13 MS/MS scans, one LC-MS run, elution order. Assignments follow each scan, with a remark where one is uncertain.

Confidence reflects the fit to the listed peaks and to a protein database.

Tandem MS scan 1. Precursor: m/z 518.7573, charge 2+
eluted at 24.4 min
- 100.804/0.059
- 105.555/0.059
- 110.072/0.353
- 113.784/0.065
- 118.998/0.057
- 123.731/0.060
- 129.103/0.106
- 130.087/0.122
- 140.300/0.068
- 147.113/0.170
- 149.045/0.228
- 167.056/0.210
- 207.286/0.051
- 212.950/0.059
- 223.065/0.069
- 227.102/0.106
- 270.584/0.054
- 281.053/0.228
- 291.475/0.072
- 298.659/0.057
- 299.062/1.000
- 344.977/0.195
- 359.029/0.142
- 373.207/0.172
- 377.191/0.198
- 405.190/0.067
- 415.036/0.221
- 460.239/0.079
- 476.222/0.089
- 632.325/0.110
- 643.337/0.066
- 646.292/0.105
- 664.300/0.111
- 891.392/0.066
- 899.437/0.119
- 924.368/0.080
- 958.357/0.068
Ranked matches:
* HD(-h2o)GIATSPEK [very likely]
Theoretical neutral mass: 1035.4985 Da
Peak labels: 110.072 (imm H); 129.103 (y1-H2O); 130.087 (y1-NH3); 147.113 (y1); 373.207 (y3); 377.191 (a4); 405.190 (b4); 460.239 (y4); 476.222 (b5); 632.325 (y6); 646.292 (b7-H2O); 664.300 (b7); 899.437 (y9)

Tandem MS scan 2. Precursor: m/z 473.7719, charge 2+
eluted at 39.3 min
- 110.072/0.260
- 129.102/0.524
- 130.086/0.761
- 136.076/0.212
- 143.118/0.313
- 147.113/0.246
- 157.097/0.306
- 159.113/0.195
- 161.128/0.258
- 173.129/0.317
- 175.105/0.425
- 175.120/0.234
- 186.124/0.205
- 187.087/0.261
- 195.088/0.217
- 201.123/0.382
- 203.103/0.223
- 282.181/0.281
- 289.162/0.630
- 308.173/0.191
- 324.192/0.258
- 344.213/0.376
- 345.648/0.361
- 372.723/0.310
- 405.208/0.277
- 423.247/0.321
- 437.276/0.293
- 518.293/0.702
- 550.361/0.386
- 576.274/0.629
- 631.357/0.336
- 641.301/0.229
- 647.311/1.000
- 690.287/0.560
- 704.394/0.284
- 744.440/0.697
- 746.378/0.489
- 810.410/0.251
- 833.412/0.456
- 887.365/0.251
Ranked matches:
* TTLPYLT(-h2o)R [very likely]
Theoretical neutral mass: 945.5284 Da
Peak labels: 136.076 (imm Y); 175.105 (a2); 175.120 (y1); 203.103 (b2); 372.723 (y6^2); 423.247 (y7^2); 631.357 (y5); 744.440 (y6)

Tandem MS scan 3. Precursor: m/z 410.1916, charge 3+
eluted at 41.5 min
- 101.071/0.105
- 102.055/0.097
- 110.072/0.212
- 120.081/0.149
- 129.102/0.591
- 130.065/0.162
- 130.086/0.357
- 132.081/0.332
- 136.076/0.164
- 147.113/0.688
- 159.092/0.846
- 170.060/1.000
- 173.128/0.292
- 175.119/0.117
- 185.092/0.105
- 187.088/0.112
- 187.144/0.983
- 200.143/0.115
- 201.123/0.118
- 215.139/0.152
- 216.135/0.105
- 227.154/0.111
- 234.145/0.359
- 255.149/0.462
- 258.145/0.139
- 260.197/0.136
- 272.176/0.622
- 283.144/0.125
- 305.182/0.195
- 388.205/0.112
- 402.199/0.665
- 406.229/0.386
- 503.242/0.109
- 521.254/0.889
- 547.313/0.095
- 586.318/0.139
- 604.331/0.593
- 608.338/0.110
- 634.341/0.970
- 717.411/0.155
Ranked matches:
* AIHWDESDQK [toss-up]
Peak labels: 101.071 (imm Q); 102.055 (imm E); 110.072 (imm H); 129.102 (y1-H2O); 130.086 (y1-NH3); 147.113 (y1); 159.092 (imm W); 187.088 (y3-NH3^2); 258.145 (y2-NH3)

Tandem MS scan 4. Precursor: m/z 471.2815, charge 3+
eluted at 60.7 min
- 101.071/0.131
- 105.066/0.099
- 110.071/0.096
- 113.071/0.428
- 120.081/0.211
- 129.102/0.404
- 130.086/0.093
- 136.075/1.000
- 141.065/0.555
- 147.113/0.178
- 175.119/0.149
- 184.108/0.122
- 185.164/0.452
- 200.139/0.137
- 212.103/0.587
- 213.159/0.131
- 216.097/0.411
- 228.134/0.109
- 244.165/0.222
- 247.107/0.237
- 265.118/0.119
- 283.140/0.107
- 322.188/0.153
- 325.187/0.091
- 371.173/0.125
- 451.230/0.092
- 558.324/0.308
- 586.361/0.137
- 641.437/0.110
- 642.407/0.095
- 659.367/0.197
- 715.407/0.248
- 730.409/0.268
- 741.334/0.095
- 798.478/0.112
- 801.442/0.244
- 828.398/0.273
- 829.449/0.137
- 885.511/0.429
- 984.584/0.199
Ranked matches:
* LVSQVSGVLRPEK [very likely]
Theoretical neutral mass: 1410.8195 Da
Peak labels: 101.071 (imm Q); 129.102 (y1-H2O); 130.086 (y1-NH3); 147.113 (y1); 185.164 (a2); 213.159 (b2); 798.478 (y7); 885.511 (y8); 984.584 (y9)

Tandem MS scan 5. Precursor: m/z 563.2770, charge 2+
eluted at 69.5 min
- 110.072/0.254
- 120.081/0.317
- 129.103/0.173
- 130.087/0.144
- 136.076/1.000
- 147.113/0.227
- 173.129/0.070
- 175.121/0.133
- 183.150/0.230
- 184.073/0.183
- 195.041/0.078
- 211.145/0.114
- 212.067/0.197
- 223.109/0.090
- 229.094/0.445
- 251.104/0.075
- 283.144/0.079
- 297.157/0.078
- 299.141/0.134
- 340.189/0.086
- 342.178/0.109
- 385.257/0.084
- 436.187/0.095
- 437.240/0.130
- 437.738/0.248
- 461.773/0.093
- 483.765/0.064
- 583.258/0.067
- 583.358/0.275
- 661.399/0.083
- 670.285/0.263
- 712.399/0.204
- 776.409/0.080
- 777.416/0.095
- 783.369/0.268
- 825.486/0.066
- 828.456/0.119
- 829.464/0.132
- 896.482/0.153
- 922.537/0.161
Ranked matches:
* NNIISFC(cam)EK via the M+1 peak [near certain]
Theoretical neutral mass: 1123.5332 Da
Peak labels: 120.081 (imm F); 129.103 (y1-H2O); 130.087 (y1-NH3); 147.113 (y1); 212.067 (b2-NH3); 229.094 (b2); 342.178 (b3); 436.187 (y3); 583.258 (y4); 670.285 (y5); 783.369 (y6)

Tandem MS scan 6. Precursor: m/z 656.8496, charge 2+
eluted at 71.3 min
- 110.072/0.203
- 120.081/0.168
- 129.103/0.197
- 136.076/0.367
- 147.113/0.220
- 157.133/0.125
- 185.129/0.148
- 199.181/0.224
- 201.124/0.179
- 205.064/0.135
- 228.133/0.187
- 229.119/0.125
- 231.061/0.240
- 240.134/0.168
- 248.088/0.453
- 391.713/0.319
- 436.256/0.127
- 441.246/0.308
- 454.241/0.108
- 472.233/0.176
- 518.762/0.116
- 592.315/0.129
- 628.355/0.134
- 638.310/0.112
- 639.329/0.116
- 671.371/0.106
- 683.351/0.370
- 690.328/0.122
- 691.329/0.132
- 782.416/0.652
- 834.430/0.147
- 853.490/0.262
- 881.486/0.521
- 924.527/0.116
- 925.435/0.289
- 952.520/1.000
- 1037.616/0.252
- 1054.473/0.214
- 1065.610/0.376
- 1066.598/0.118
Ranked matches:
* LHEVYGPEVAAK [toss-up]
Peak labels: 110.072 (imm H); 129.103 (y1-H2O); 136.076 (imm Y); 147.113 (y1); 201.124 (y2-NH3); 671.371 (y7); 834.430 (y8); 925.435 (b8)

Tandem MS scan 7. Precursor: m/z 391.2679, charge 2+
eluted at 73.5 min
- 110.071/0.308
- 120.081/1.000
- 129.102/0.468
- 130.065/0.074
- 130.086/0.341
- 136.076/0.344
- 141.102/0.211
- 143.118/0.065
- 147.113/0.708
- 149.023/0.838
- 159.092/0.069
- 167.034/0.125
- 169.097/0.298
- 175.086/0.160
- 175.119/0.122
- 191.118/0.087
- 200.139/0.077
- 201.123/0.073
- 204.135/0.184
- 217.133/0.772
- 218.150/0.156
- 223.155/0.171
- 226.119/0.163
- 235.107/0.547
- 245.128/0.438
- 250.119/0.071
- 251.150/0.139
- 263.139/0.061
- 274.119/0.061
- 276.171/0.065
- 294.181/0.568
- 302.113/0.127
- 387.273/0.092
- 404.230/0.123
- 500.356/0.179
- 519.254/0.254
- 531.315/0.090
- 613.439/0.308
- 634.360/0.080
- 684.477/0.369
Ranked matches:
* PAIIVLR [near certain]
Theoretical neutral mass: 780.5222 Da | Protein match: Growth regulation protein (CAALFM_C700810WA, A0A1D8PQP1)
Peak labels: 141.102 (a2); 169.097 (b2); 175.119 (y1); 387.273 (y3); 500.356 (y4); 613.439 (y5); 684.477 (y6)

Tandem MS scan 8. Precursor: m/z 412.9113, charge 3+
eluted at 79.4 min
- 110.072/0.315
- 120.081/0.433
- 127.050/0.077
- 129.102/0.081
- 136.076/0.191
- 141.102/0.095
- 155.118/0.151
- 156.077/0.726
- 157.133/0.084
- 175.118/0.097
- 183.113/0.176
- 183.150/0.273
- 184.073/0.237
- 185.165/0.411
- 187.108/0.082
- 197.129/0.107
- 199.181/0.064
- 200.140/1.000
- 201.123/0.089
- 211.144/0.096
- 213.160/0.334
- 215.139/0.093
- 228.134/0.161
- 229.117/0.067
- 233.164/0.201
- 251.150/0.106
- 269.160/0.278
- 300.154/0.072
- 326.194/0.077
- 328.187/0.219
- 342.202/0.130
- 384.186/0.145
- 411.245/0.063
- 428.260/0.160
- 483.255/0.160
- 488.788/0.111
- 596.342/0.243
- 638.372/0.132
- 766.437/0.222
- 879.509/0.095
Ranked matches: unknown

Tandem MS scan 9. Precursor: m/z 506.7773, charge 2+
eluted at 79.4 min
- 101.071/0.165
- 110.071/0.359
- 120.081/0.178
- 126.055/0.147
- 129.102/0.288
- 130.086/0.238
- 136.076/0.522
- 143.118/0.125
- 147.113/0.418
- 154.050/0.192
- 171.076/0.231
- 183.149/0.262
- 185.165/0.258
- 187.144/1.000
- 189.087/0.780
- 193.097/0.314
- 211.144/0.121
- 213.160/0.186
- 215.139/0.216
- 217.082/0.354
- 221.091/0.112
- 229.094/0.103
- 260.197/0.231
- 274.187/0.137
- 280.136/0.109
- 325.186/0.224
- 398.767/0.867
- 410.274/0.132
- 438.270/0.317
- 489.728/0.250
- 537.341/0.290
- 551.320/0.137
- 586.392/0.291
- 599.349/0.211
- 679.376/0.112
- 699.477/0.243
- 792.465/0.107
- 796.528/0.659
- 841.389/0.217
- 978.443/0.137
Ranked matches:
* GYLQAFVSK [likely]
Peak labels: 101.071 (imm Q); 120.081 (imm F); 129.102 (y1-H2O); 130.086 (y1-NH3); 136.076 (imm Y); 147.113 (y1); 193.097 (a2); 221.091 (b2); 551.320 (y5); 679.376 (y6); 792.465 (y7)

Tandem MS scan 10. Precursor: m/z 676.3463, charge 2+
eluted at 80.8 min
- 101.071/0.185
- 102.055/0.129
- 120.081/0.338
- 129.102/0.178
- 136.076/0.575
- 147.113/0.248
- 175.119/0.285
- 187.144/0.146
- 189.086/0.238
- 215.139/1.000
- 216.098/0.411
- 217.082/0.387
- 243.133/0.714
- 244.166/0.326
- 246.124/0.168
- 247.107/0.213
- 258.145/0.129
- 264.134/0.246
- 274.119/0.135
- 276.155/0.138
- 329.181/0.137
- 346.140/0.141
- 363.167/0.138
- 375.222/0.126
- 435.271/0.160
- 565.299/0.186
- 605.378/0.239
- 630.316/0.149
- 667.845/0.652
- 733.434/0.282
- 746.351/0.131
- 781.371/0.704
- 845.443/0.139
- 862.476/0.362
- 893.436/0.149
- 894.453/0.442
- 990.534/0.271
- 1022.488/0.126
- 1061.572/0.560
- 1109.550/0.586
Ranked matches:
* LESQISEW(kyn)VEK [very likely]
Theoretical neutral mass: 1350.6667 Da
Peak labels: 101.071 (imm Q); 102.055 (imm E); 129.102 (y1-H2O); 147.113 (y1); 215.139 (a2); 243.133 (b2); 258.145 (y2-H2O); 276.155 (y2); 329.181 (int(SQI)); 375.222 (y3); 565.299 (y4); 781.371 (y6); 894.453 (y7); 1109.550 (y9)

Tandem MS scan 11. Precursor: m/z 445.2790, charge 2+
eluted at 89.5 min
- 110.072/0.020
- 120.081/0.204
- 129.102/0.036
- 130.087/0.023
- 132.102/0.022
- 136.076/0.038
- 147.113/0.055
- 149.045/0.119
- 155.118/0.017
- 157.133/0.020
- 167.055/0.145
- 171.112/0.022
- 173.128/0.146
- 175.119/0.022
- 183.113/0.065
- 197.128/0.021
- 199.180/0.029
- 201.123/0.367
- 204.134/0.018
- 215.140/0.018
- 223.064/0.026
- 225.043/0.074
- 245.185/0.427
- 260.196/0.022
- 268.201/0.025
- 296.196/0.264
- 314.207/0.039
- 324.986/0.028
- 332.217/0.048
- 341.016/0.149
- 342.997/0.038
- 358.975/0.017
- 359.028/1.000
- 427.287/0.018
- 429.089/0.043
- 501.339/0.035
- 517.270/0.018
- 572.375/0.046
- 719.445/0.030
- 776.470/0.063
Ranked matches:
* LGFAGALLK [very likely]
Theoretical neutral mass: 888.5433 Da
Peak labels: 120.081 (imm F); 129.102 (y1-H2O); 130.087 (y1-NH3); 147.113 (y1); 171.112 (b2); 260.196 (y2); 427.287 (y4-NH3); 501.339 (y5); 517.270 (b6); 572.375 (y6); 719.445 (y7); 776.470 (y8)

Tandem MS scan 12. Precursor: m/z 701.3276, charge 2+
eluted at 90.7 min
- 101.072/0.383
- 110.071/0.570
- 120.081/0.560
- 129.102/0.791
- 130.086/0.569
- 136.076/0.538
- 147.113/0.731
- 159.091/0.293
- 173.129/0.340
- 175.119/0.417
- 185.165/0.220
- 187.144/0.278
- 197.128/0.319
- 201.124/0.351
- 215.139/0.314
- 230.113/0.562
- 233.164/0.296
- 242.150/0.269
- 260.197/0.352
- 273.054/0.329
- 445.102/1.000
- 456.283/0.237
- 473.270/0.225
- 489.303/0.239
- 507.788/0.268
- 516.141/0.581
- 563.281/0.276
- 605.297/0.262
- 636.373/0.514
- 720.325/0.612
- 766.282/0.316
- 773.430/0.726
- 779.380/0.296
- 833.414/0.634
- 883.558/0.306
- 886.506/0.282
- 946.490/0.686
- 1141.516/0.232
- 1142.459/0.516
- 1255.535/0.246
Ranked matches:
* C(pyrocam)EDGALHFTQLK [likely]
Peak labels: 101.072 (imm Q); 110.071 (imm H); 120.081 (imm F); 129.102 (y1-H2O); 130.086 (y1-NH3); 147.113 (y1); 230.113 (int(TQ)); 242.150 (int(QL)); 260.197 (y2); 273.054 (b2); 445.102 (b4); 489.303 (y4); 507.788 (y9^2); 516.141 (b5); 636.373 (y5); 766.282 (b7); 773.430 (y6); 886.506 (y7); 1142.459 (b10); 1255.535 (b11)

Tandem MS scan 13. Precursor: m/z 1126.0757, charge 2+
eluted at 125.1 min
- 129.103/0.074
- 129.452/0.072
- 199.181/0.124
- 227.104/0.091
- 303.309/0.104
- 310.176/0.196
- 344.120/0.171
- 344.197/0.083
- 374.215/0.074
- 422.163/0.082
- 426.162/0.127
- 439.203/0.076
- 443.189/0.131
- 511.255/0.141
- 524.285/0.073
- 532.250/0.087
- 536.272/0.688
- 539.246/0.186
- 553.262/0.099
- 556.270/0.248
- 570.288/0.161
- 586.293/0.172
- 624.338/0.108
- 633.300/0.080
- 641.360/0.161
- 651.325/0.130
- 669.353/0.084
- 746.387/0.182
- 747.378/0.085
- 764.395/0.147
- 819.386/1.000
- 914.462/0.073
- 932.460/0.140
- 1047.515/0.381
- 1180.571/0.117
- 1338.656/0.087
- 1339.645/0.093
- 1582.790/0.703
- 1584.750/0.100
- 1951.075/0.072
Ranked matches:
* LIGGNDVPFGTFTLPADPEYK [very likely]
Theoretical neutral mass: 2250.1208 Da
Peak labels: 129.103 (y1-H2O); 199.181 (a2); 227.104 (int(PE)); 310.176 (y2); 344.120 (int(GGND)); 344.197 (int(VPF)); 536.272 (y4); 553.262 (b6-NH3); 570.288 (b6); 641.360 (a7); 669.353 (b7); 819.386 (y7); 914.462 (y8-H2O); 932.460 (y8); 1180.571 (y10); 1338.656 (y12); 1582.790 (y14)

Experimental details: The proteins underwent trypsin digestion. How were the ions fragmented? By HCD.